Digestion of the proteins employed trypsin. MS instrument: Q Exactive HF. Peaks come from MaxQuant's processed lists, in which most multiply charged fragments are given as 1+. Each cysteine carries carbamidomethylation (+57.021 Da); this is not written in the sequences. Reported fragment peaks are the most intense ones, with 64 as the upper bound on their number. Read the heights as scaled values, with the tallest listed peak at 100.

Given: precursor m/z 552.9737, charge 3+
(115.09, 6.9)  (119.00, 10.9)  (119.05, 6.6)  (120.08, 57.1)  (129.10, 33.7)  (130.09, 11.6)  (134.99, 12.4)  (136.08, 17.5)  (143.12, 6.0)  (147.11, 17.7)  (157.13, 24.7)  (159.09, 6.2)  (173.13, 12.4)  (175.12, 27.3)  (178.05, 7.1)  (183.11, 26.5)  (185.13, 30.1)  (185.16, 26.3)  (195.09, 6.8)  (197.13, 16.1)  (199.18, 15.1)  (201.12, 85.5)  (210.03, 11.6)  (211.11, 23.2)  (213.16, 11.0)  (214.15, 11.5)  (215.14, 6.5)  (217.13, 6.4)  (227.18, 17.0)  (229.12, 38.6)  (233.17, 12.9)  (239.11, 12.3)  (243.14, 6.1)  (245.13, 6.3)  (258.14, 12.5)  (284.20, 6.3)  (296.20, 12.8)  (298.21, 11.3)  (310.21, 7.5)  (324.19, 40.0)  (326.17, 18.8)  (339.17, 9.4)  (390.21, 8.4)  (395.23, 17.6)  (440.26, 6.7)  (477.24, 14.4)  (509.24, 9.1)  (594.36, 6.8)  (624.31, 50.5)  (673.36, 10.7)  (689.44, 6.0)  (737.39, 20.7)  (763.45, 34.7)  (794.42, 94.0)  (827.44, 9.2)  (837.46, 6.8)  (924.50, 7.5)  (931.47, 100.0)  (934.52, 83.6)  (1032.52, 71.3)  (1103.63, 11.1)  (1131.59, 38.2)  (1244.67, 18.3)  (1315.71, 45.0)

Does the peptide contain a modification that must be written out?
No.

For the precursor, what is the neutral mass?
1655.899 Da; that is (m/z − 1.00728) times 3.

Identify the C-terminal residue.
Residue: arginine (R).

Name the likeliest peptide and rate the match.
EVIAIVTHGIFSGSAR, 99%

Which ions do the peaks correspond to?
immonium F at 120.08; internal IA-CO at 157.13; y1 at 175.12; internal IA at 185.13; internal VI-CO at 185.16; internal HG at 195.09; a2 at 201.12; b2-H2O at 211.11; internal VI at 213.16; b2 at 229.12; internal TH at 239.11; internal VIA at 284.20; internal IAI at 298.21; b3-H2O at 324.19; y4 at 390.21; b4-H2O at 395.23; y5 at 477.24; y6 at 624.31; y7 at 737.39; y8 at 794.42; y9 at 931.47; y10 at 1032.52; y11 at 1131.59; y12 at 1244.67; y13 at 1315.71